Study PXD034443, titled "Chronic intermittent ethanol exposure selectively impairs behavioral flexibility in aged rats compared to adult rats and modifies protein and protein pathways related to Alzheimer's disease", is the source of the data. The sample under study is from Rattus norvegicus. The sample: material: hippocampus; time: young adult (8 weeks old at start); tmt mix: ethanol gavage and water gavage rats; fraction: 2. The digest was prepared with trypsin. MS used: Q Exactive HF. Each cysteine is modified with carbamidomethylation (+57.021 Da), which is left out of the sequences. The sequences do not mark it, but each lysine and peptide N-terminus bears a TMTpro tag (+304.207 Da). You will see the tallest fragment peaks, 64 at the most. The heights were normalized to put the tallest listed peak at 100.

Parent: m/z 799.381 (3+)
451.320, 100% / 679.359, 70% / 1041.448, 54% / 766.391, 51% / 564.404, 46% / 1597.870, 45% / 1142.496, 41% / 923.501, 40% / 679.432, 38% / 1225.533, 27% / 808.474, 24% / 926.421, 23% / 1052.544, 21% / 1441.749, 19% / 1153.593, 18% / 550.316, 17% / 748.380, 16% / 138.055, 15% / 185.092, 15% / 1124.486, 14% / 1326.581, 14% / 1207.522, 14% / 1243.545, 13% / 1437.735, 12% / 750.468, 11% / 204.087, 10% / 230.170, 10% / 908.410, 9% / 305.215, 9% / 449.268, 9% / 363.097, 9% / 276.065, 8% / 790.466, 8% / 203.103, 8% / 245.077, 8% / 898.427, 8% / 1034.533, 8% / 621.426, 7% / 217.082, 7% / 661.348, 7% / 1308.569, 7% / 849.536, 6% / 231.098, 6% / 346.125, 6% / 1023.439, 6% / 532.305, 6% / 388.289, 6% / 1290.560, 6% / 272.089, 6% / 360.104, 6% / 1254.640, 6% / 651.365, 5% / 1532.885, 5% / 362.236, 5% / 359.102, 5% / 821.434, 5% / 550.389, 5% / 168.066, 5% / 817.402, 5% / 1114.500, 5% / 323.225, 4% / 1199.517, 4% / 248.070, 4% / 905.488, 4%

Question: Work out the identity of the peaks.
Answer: 185.092 = int(TT-H2O) | 203.103 = int(TT) | 217.082 = int(ES) | 231.098 = int(TE) | 245.077 = int(ED) | 248.070 = int(SC) | 276.065 = int(CN(deam)) | 305.215 = whole tag | 346.125 = int(TED) | 360.104 = int(DED) | 362.236 = b1 | 363.097 = int(SCN(deam)) | 449.268 = b2 | 451.320 = y1 | 532.305 = b3-H2O | 550.316 = b3 | 564.404 = y2 | 651.365 = a4 | 661.348 = b4-H2O | 679.359 = b4 | 679.432 = y3 | 748.380 = b5-H2O | 766.391 = b5 | 790.466 = y4-H2O | 808.474 = y4 | 898.427 = a6 | 905.488 = y5-H2O | 908.410 = b6-H2O | 923.501 = y5 | 926.421 = b6 | 1023.439 = b7-H2O | 1034.533 = y6-H2O | 1041.448 = b7 | 1052.544 = y6 | 1114.500 = a8 | 1124.486 = b8-H2O | 1142.496 = b8 | 1153.593 = y7 | 1225.533 = b9-H2O | 1243.545 = b9 | 1254.640 = y8 | 1326.581 = b10-H2O

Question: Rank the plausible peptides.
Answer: GSTESCN(deam)TTTEDEDLK
Certainty: 0.99
Alternative assignments: -

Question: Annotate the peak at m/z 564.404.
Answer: The identity of the m/z 564.404 peak is y2: the last 2 residues (LK), charge 1+.

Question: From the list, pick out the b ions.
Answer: b1, b2, b3, b4, b5, b6, b7, b8 and b9.

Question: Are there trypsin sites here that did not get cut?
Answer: There are none.